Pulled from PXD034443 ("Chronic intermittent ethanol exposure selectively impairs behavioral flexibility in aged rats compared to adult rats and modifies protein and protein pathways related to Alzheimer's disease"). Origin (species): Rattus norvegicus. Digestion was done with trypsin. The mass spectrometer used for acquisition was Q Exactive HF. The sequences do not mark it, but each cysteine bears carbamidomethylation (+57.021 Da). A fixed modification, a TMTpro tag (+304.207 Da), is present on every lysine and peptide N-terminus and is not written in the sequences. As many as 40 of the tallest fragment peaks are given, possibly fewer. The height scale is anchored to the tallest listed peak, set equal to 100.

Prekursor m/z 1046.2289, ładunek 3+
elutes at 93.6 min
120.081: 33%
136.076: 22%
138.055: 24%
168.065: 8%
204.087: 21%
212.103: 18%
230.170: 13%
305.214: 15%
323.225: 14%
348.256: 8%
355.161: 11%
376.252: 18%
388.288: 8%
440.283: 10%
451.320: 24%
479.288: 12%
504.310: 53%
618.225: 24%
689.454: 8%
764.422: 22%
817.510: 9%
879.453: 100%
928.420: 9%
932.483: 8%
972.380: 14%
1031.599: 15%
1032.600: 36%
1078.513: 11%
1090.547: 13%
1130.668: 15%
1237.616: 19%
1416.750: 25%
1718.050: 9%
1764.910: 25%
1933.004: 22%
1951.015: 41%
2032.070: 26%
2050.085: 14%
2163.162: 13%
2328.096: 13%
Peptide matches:
  ISALQSAGVIVSMSPAQLGTCM[+15.9949]YK | 50%
  ISALQSAGVIVSM[+15.9949]SPAQLGTCMYK | 10%
The site of the modification is ambiguous.
Measured neutral mass: 3135.665 Da
Peak identities, taking the likeliest candidate: 1032.600 b8, 451.320 y1, 136.076 Y immonium, 305.214 cleaved tag, 817.510 b5, 689.454 b4
Probable co-eluting peptide: FFSDCLKEEVSVLPQEPEEDE, 3+, precursor 1045.52. Ions: 618.225 y5, 972.380 y8, 1764.910 b9, 1951.015 b11, 2050.085 b12, 2163.162 b13